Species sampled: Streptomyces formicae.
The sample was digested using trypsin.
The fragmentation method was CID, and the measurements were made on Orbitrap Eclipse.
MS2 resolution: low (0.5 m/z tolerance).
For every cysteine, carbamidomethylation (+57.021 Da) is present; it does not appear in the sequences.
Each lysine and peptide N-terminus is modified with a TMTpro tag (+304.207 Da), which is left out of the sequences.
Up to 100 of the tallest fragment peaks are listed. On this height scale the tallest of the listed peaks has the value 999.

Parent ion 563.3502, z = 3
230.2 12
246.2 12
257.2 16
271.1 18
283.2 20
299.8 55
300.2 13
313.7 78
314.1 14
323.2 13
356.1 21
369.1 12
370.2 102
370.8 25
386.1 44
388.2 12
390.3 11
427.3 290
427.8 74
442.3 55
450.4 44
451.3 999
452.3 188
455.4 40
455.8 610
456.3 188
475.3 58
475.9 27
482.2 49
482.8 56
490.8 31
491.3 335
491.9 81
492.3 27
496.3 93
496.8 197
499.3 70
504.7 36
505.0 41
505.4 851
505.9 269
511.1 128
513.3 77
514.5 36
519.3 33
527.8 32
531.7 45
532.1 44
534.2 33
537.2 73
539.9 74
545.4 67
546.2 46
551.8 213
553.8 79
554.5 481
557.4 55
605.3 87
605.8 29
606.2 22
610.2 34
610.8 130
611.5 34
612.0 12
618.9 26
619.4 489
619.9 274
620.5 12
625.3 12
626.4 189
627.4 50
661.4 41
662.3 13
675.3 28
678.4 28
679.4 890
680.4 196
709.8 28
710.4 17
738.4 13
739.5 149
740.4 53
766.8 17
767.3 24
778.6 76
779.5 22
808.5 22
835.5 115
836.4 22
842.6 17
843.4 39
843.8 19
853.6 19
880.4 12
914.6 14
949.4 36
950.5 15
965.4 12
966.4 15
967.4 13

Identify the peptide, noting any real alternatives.
HAILNGVDIK, probability 99%

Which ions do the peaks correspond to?
370.2 b4²⁺, 427.3 b5²⁺, 442.3 b1, 451.3 y1, 452.3 y1 iso1, 455.8 b6²⁺, 475.3 y6²⁺, 496.3 b7-H2O²⁺ or b2-NH3, 505.4 b7²⁺, 513.3 b2, 514.5 b2 iso1, 610.8 b9-NH3²⁺ or b9-H2O²⁺, 619.4 b9²⁺, 626.4 b3, 627.4 b3 iso1, 661.4 y3-H2O, 662.3 y3-H2O iso1, 679.4 y3, 680.4 y3 iso1, 739.5 b4, 740.4 b4 iso1, 778.6 y4, 779.5 y4 iso1, 835.5 y5, 836.4 y5 iso1, 853.6 b5

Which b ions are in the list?
b1, b2, b3, b4, b5, b6, b7 and b9.